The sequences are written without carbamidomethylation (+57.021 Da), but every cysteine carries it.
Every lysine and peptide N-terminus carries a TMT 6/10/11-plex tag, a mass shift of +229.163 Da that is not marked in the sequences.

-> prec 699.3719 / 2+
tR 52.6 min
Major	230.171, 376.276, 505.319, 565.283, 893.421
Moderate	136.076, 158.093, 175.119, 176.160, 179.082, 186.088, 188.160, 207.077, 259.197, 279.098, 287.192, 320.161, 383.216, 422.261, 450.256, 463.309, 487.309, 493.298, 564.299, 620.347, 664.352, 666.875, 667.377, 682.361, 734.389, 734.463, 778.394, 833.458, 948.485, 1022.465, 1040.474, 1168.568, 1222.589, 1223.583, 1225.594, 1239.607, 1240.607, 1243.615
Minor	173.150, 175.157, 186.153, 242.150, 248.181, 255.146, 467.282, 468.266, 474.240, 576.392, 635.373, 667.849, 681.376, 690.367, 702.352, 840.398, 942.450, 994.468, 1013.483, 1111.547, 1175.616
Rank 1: GYN[Deamidated]VNDEK
Reliability: very strong
Modifications: deamidation on N3
Calculated mass: 1396.7240 Da
Precursor error: +3.7 ppm
Protein match: Brain acid soluble protein 1 (Basp1, Q91XV3)
Position in protein: 11-18
Residues whose order the peaks leave open: none
Peaks accounted for: immonium Y at 136.076, cleaved tag at 230.171, a1 at 259.197, YN[Deamidated] internal at 279.098, b1 at 287.192, y1 at 376.276, a2 at 422.261, b2 at 450.256, y2-H2O at 487.309, y2 at 505.319, b3 at 565.283, y3 at 620.347, b4 at 664.352, parent-H2O++ at 690.367, y4 at 734.389, b5 at 778.394, y5 at 833.458, b6 at 893.421, y6 at 948.485, a7 at 994.468, b7 at 1022.465, y7 at 1111.547

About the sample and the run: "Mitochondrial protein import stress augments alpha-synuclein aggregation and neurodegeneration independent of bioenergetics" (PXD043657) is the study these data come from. The biological material was derived from Mus musculus. Experimental condition: material: spinal cord, Triton X-100 insoluble fraction; extract: 0.5% Triton X-100 insoluble fraction. The peptides result from digestion with trypsin. These spectra were measured on Orbitrap Fusion Lumos.